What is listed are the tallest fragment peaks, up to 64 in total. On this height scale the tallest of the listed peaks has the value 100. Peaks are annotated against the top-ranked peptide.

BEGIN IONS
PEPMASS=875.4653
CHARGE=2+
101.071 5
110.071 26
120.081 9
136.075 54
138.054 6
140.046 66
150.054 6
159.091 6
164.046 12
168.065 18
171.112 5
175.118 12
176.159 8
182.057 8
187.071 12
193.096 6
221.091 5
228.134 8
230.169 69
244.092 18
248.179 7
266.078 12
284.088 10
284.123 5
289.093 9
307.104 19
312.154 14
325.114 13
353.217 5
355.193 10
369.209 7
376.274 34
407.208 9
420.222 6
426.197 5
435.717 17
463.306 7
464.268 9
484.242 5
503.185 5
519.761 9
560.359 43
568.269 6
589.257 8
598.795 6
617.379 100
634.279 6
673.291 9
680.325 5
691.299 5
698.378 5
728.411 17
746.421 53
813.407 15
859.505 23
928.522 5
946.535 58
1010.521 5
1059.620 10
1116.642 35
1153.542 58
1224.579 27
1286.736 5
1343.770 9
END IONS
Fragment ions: 136.075: imm Y, 171.112: int GL, 187.071: b2+, 193.096: int GY-CO, 221.091: int GY, 228.134: int GGL, 230.169: whole tag, 244.092: b3+, 284.123: int EGP, 376.274: y1+, 463.306: y2+, 503.185: b6-H2O+, 560.359: y3+, 617.379: y4+, 634.279: b7+, 673.291: b8-H2O+, 691.299: b8+, 728.411: y5-H2O+, 746.421: y5+, 859.505: y6+, 928.522: y7-H2O+, 946.535: y7+, 1059.620: y8+, 1116.642: y9+, 1286.736: y11+, 1343.770: y12+
Shortlist:
1. DAGYGGLGLSIEGPSK[TMT6plex]: very strong, 99%
Modified residues: a TMT 6/10/11-plex tag on K16; Formula: C74[13C]4H125N18[15N]O26; Monoisotopic mass: 1748.9148 Da; Backbone bonds with an ion: 13 of 15; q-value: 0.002; Species: Nematostella vectensis; Neutral mass: 1748.916 Da; Order not fixed by the main ion series: D1-A2, G6-L7

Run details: The material is from Nematostella vectensis. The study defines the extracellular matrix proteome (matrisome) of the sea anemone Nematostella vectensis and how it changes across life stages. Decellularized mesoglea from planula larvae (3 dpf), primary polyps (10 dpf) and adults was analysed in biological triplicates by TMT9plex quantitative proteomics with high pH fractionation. Recorded for this sample: material: decellularized mesoglea (extracellular matrix). The proteins underwent trypsin digestion. These spectra were measured on Q Exactive.